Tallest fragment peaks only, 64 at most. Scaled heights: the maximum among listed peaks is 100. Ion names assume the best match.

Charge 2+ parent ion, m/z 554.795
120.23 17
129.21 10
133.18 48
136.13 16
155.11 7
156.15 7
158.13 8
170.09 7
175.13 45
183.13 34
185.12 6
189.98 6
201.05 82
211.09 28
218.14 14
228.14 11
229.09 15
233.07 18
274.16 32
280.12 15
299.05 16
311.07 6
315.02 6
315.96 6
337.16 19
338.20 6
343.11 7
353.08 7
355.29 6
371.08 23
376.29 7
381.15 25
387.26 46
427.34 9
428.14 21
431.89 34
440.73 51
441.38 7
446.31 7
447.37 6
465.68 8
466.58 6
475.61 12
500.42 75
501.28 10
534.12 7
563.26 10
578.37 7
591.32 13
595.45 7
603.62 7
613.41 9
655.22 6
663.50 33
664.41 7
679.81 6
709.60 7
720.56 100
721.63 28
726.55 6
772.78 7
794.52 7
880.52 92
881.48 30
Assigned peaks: imm Y = 136.13, y_1-NH3 = 158.13, y_1 = 175.13, a_2 = 201.05, b_2-H2O = 211.09, b_2 = 229.09, y_2 = 274.16, b_3-H2O = 371.08, y_3 = 387.26, b_4-H2O = 428.14, y_7²⁺ = 440.73, b_4 = 446.31, y_4 = 500.42, y_4 M+1 = 501.28, b_5-H2O = 591.32, y_5 = 663.50, y_5 M+1 = 664.41, y_6 = 720.56, y_6 M+1 = 721.63, y_7 = 880.52, y_7 M+1 = 881.48
ID: EVC[Carbamidomethyl]GYLLVR
Chance of being right: 99%
Modified residues: carbamidomethylation on C3 | Molecular formula: C49H81N13O14S | Calculated mass: 1107.5747 Da | Backbone bonds with an ion: 7 of 8 | Observed mass: 1107.575 Da | Residues the ladder does not order: E1-V2

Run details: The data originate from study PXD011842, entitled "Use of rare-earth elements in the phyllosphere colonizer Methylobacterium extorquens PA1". The analysed material came from Methylorubrum extorquens PA1. The sample: strain: PA1; material: bacterial cells. The protein sample was treated with trypsin for digestion. The instrument in this experiment was Orbitrap Fusion; ions were fragmented by HCD. Fragment masses are of low resolution, good to about 0.5 m/z.